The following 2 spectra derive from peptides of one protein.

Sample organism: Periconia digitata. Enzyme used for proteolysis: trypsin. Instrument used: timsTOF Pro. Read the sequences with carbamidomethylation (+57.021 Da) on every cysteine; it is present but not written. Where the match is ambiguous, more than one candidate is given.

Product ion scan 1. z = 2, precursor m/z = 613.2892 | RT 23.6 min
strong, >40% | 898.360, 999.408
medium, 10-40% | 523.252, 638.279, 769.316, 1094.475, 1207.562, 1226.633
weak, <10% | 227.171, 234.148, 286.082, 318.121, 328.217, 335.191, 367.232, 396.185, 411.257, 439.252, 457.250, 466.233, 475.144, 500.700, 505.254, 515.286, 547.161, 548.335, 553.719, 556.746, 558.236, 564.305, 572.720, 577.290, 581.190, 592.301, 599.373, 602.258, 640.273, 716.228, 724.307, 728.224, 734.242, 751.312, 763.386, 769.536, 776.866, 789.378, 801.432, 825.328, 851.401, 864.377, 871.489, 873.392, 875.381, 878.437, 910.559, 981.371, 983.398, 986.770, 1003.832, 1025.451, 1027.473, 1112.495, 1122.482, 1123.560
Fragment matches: 227.171 -> b2, 234.148 -> y2, 328.217 -> b3, 335.191 -> y3, 439.252 -> b4-H2O, 466.233 -> y4, 523.252 -> y5, 556.746 -> y10++, 638.279 -> y6, 751.312 -> y7-H2O, 769.316 -> y7, 873.392 -> b8-H2O, 898.360 -> y8, 999.408 -> y9, 1094.475 -> y10-H2O, 1112.495 -> y10
First choice: LLTEMDGMTSK
How sure: very strong

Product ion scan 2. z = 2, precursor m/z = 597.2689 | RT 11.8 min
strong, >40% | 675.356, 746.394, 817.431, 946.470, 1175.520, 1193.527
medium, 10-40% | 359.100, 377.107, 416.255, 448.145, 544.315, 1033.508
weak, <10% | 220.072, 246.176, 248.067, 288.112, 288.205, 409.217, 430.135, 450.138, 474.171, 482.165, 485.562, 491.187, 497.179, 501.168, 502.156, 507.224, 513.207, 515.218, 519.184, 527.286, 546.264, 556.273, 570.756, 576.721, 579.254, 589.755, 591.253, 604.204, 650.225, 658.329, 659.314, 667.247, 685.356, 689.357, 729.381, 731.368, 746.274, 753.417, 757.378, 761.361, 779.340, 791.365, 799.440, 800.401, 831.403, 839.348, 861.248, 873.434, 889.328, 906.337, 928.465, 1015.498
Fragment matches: 220.072 -> a2, 248.067 -> b2, 288.205 -> y2, 359.100 -> b3-H2O, 377.107 -> b3, 409.217 -> y7++, 416.255 -> y3, 430.135 -> b4-H2O, 448.145 -> b4, 491.187 -> a5, 501.168 -> b5-H2O, 519.184 -> b5, 527.286 -> y4-NH3, 544.315 -> y4, 650.225 -> b6, 658.329 -> y5-NH3, 675.356 -> y5, 746.394 -> y6, 800.401 -> y7-NH3, 817.431 -> y7, 906.337 -> b8, 928.465 -> y8-H2O, 946.470 -> y8, 1015.498 -> y9-H2O, 1033.508 -> y9, 1193.527 -> precursor
First choice: CSEAAMQQIR
How sure: very strong

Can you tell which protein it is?
Cell division control protein 48 (PDIGIT_LOCUS14113, A0A9W4XYZ5).

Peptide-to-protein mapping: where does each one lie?
CSEAAMQQIR (432-441), LLTEMDGMTSK (622-632).

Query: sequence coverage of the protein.
3% of the sequence (21 out of 819 residues).